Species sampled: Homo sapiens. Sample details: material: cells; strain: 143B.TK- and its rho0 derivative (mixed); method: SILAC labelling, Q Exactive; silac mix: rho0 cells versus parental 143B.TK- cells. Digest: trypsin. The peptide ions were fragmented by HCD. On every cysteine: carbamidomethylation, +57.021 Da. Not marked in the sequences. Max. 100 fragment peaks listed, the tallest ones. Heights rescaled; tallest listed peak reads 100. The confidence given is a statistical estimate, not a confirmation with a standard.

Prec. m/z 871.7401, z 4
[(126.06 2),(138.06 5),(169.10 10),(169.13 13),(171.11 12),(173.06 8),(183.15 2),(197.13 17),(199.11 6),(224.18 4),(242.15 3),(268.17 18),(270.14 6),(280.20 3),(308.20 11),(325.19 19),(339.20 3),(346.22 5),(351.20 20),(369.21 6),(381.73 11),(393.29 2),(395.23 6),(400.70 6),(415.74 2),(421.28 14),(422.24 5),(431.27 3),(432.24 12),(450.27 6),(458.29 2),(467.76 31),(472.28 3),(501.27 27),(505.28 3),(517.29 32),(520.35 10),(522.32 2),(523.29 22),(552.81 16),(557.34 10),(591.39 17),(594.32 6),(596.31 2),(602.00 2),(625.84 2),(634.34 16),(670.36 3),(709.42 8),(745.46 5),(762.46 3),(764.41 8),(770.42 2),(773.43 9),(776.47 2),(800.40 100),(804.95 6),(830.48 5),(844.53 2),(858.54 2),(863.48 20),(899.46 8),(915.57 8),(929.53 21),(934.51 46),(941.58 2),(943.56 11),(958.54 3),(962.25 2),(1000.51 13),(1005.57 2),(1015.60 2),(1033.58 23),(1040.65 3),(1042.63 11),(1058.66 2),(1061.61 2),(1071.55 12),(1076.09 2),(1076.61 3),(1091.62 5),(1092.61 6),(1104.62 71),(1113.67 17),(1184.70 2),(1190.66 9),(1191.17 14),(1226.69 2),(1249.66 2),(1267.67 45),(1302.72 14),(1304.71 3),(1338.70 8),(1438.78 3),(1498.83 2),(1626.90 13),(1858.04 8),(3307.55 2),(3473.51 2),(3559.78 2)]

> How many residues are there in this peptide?
Number of residues: 34.

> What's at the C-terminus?
Lysine, K.

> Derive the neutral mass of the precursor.
3482.931 Da, which is the difference m/z − 1.00728 multiplied by 4.

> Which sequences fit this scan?
[Carbamyl]-EPVRAPAVAVAPTPVQPPIIVAPVATVPAMPQEK
Probability: 0.99

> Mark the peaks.
501.27: y4
800.40: y7
400.70: y7++
899.46: y8
1000.51: y9
1071.55: y10
1267.67: y12
634.34: y12++
1858.04: y18
929.53: y18++
1091.62: y21++
1190.66: y23++
173.06: b1
596.31: b5
764.41: b7
863.48: b8
432.24: b8++
934.51: b9
467.76: b9++
1033.58: b10
517.29: b10++
1104.62: b11
552.81: b11++
1302.72: b13
1498.83: b15
1626.90: b16
1249.66: y12-H2O
804.95: b16-H2O++
958.54: b19-H2O++
169.10: internal AP
169.13: internal PV-CO
171.11: internal AV
197.13: internal PV
199.11: internal PT
242.15: internal AVA
268.17: internal PAV
270.14: internal APT
308.20: internal PPI
325.19: internal PVQ
339.20: internal APAV
369.21: internal VAPT
395.23: internal PTPV
421.28: internal PPII
422.24: internal PVQP
520.35: internal PPIIV
523.29: internal PTPVQ
591.39: internal PPIIVA
1191.17: y23++ isotope

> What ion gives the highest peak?
m/z 800.40 is labelled y7, which refers to the last 7 residues (PAMPQEK), charge 1+.